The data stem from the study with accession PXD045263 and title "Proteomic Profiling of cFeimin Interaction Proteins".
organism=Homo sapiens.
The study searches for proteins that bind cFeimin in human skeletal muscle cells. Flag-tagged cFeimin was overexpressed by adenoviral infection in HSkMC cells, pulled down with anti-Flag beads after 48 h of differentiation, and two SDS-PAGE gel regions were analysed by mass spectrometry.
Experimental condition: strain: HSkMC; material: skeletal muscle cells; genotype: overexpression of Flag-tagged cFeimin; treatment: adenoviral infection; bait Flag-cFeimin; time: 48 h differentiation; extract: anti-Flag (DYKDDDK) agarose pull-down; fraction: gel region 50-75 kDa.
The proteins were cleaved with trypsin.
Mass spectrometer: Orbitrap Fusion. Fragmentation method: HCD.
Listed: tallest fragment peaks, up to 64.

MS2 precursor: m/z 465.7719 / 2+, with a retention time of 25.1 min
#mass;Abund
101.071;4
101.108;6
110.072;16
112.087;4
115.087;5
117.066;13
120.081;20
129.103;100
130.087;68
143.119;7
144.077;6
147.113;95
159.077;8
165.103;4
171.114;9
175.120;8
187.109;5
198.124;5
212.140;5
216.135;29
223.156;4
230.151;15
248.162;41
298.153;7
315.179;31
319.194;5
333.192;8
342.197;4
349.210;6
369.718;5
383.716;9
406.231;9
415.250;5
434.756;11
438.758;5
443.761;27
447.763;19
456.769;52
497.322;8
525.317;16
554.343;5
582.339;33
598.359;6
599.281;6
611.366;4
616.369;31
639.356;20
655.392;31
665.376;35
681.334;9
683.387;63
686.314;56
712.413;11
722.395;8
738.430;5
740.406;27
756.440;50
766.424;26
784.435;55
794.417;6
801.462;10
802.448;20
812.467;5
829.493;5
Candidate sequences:
- TGRPLGTTK (0.99)
Modifications: none
Chemical formula: C39H71N13O13
Calculated monoisotopic mass: 929.5294 Da
Precursor mass error: -0.2 ppm
Share of listed intensity explained: 69%
Bond coverage: 7 of 8
Protein: UPF0461 protein C5orf24 (C5orf24, Q7Z6I8)
Protein positions: 106-114
Protein's organism: Homo sapiens
Residues whose order the peaks leave open: P4-L5
Assignments: imm K 101.108 | imm R-NH3 112.087 | y(1)-H2O 129.103 | y(1)-NH3 130.087 | int. LG-CO 143.119 | y(1) 147.113 | b(2) 159.077 | int. LG 171.114 | y(2)-H2O 230.151 | y(2) 248.162 | b(3)-NH3 298.153 | b(3) 315.179 | b(7)-H2O++ 333.192 | b(7)++ 342.197 | y(3) 349.210 | b(8)-H2O++ 383.716 | y(4) 406.231 | y(8)++ 415.250 | prec-H2O++ 456.769 | a(5) 497.322 | b(5) 525.317 | a(6) 554.343 | b(6) 582.339 | y(6)-H2O 598.359 | y(6) 616.369 | a(7) 655.392 | b(7)-H2O 665.376 | b(7) 683.387 | a(8) 756.440 | b(8)-H2O 766.424 | b(8) 784.435 | y(8)-NH3 812.467 | y(8) 829.493